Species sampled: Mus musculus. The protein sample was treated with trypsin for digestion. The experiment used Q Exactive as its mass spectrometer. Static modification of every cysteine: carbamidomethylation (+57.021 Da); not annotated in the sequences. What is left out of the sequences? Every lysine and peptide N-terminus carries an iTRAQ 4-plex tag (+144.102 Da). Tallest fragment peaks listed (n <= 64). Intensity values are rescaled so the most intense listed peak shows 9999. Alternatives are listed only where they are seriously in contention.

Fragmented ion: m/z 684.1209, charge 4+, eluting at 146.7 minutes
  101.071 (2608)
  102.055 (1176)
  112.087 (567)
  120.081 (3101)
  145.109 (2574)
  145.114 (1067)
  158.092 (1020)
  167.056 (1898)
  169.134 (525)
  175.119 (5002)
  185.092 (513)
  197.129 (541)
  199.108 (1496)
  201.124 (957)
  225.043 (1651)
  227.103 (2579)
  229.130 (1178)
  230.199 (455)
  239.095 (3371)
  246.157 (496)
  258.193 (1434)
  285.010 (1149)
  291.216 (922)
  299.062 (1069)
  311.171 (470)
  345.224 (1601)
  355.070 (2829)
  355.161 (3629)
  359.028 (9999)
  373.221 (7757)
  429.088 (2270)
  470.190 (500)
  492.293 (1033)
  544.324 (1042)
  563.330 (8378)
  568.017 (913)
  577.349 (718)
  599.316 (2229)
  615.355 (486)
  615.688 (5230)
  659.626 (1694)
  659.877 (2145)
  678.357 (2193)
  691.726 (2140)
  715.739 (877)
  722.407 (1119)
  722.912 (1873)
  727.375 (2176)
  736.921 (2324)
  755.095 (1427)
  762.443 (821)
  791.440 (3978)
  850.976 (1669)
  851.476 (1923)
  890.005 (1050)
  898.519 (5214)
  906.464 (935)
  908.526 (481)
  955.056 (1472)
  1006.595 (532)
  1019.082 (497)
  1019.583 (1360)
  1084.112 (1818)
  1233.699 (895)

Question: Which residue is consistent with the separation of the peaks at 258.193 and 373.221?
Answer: The two peaks differ by 115.028; this matches aspartate (D), residue mass 115.027.

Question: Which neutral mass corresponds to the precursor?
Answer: With 1.00728 as the proton mass, (m/z − 1.00728) × 4 = 2732.454 Da.

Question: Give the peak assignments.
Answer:
- 175.119: y1 +R
- 246.157: y2 +A
- 345.224: y3 +V
- 492.293: y4 +F
- 563.330: y5 +A
- 678.357: y6 +D
- 791.440: y7 +L
- 906.464: y8 +D
- 258.193: b1 +L
- 373.221: b2 +D
- 599.316: b4 +PE
- 727.375: b5 +Q
- 158.092: y1-NH3
- 229.130: y2-NH3
- 722.407: y12-H3PO4++
- 898.519: y15-H3PO4++
- 955.056: y16-H3PO4++
- 1019.082: y17-H3PO4++
- 230.199: a1
- 659.626: p-H3PO4++++
- 169.134: int PV-CO
- 197.129: int PV
- 199.108: int PE-CO
- 227.103: int PE
- 355.161: int PEQ
- 470.190: int DPEQ
- 101.071: imm(Q)
- 102.055: imm(E)
- 112.087: imm(R-NH3)
- 120.081: imm(F)
- 145.109: whole tag
- 659.877: p-H3PO4++++ iso1
- 722.912: y12-H3PO4++ iso1

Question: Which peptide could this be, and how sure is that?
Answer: LDPEQLPVRPKS(ph)VDLDAFVAR
Posterior probability: 99%

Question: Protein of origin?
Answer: CD2-associated protein (Cd2ap, Q9JLQ0), residues 447 to 467.

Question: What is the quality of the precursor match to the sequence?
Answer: m/z calculated: 684.1199. Resulting error: +1.4 ppm.